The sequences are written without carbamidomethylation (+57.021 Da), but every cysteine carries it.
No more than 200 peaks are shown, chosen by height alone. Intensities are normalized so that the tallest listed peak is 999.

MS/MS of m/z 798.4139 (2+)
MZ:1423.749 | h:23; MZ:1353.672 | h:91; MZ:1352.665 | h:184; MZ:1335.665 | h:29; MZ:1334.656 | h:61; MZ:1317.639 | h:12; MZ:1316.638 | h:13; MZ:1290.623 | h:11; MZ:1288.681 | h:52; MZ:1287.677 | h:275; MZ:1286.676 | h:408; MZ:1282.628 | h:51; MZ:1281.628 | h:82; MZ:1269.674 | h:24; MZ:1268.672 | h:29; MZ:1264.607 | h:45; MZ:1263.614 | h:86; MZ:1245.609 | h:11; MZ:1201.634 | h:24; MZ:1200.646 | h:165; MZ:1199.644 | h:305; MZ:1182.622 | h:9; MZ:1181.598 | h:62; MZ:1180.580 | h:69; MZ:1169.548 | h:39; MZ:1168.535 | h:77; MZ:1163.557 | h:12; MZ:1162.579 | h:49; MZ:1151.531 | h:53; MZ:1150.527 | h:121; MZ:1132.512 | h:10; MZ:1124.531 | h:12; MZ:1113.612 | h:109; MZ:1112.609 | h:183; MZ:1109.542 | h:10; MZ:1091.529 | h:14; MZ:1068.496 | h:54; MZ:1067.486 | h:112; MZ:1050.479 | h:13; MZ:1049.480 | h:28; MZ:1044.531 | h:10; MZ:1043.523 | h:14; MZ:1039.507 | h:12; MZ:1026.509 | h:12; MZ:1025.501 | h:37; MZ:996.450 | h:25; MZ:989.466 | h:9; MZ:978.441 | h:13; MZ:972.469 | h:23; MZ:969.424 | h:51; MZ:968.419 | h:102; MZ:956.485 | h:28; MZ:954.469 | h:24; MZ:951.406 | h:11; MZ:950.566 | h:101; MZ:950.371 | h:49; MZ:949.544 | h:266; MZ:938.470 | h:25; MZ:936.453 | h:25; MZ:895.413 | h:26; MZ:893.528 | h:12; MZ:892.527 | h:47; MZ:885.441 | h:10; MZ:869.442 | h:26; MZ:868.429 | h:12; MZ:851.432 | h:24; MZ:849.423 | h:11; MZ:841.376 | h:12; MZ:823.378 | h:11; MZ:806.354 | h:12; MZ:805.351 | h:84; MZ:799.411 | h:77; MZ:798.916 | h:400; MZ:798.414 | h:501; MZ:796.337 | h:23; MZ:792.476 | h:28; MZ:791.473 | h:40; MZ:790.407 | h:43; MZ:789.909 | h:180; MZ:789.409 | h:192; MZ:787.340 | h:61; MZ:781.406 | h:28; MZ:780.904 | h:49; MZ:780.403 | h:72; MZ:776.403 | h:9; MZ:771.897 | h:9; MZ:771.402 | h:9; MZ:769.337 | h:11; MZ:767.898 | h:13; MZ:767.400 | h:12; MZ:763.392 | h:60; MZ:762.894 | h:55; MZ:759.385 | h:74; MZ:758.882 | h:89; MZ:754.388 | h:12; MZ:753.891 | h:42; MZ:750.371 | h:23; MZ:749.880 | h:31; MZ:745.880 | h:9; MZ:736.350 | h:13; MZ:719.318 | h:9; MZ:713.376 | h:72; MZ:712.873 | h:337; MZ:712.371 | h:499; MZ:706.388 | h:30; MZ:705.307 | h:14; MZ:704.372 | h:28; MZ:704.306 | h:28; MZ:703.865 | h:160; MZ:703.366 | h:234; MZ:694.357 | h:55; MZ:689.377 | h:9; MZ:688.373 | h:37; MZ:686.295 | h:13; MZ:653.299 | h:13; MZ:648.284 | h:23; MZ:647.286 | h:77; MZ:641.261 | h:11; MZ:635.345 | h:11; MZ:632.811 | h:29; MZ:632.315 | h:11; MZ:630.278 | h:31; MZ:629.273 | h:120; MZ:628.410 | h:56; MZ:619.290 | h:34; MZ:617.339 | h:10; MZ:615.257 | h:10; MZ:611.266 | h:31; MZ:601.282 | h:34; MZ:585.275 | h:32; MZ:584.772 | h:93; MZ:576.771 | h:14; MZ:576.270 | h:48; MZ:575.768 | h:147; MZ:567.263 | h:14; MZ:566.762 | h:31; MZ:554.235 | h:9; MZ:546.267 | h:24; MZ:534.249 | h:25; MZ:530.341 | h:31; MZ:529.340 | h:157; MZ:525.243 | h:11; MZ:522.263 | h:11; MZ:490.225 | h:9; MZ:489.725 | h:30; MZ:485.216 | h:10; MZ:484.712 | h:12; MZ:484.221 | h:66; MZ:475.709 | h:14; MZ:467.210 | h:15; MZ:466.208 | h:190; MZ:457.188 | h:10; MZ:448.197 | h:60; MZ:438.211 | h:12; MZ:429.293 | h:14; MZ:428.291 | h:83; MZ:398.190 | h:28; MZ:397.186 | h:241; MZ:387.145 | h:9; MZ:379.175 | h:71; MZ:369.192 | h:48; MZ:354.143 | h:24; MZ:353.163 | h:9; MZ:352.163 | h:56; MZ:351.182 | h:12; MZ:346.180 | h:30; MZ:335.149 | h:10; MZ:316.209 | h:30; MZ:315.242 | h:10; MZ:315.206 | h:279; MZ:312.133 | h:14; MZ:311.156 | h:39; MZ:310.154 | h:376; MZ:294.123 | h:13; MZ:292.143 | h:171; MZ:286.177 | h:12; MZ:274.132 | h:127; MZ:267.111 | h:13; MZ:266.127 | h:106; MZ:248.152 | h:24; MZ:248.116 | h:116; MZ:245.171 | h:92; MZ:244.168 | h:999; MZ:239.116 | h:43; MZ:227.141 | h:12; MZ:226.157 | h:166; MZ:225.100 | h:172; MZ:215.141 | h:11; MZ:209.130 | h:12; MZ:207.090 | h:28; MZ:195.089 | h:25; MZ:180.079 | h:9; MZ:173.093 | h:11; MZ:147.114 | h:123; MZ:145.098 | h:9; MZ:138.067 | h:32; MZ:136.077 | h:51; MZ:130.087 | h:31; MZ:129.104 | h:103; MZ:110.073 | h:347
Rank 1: ATHSSYGTYVTLAPK (confidence 99%)
Chemical formula: C72H110N18O23
Calculated mass: 1594.7991 Da
Precursor error: +8.8 ppm
Taxon: Homo sapiens
Residues whose order the peaks leave open: none
Peak identities: 110.07 immonium H, 129.10 y1-18, 130.09 y1-17, 136.08 immonium Y, 145.10 a2, 147.11 y1, 173.09 b2, 207.09 int(HS-18), 215.14 int(TL), 225.10 int(HS), 226.16 y2-18, 227.14 y2-17, 239.12 int(TH), 244.17 y2, 245.17 y2 isotope, 286.18 int(TLA), 292.14 b3-18, 294.12 int(HSS-18), 310.15 b3, 311.16 b3 isotope, 312.13 int(HSS), 315.21 y3, 316.21 y3 isotope, 369.19 a4, 379.18 b4-18, 397.19 b4, 398.19 b4 isotope, 428.29 y4, 429.29 y4 isotope, 466.21 b5-18, 467.21 b5-18 isotope, 475.71 b9-18^2, 484.22 b5, 484.71 b9^2, 485.22 b9^2 isotope, 525.24 b10-18^2, 529.34 y5, 530.34 y5 isotope, 534.25 b10^2, 575.77 b11-18^2, 576.27 b11-18^2 isotope, 576.77 b11-18^2 2nd isotope, 584.77 b11^2, 585.28 b11^2 isotope, 619.29 a6, 628.41 y6, 629.27 b6-18, 630.28 b6-18 isotope, 632.32 b12-18^2, 647.29 b6, 648.28 b6 isotope, 686.30 b7-18, 703.37 y13-18^2, 703.87 y13-18^2 isotope, 704.31 b7, 704.37 y13-18^2 2nd isotope, 705.31 b7 isotope, 712.37 y13^2, 712.87 y13^2 isotope, 713.38 y13^2 2nd isotope, 753.89 y14-18^2, 754.39 y14-18^2 isotope, 762.89 y14^2, 763.39 y14^2 isotope, 787.34 b8-18, 789.41 prec-18^2, 789.91 prec-18^2 isotope, 790.41 prec-18^2 2nd isotope, 791.47 y7, 792.48 y7 isotope, 798.41 prec^2, 798.92 prec^2 isotope, 799.41 prec^2 2nd isotope, 805.35 b8, 806.35 b8 isotope, 892.53 y8, 893.53 y8 isotope, 949.54 y9, 968.42 b9, 969.42 b9 isotope, 1049.48 b10-18, 1050.48 b10-18 isotope, 1067.49 b10, 1068.50 b10 isotope, 1112.61 y10, 1113.61 y10 isotope, 1150.53 b11-18, 1151.53 b11-18 isotope, 1168.54 b11, 1169.55 b11 isotope, 1182.62 y11-17, 1199.64 y11, 1200.65 y11 isotope, 1263.61 b12-18, 1264.61 b12-18 isotope, 1268.67 y12-18, 1269.67 y12-18 isotope, 1281.63 b12, 1282.63 b12 isotope, 1286.68 y12, 1287.68 y12 isotope, 1288.68 y12 2nd isotope, 1334.66 b13-18, 1335.67 b13-18 isotope, 1352.67 b13, 1353.67 b13 isotope

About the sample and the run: The sample material stems from Homo sapiens. The spectra were recorded with HCD fragmentation.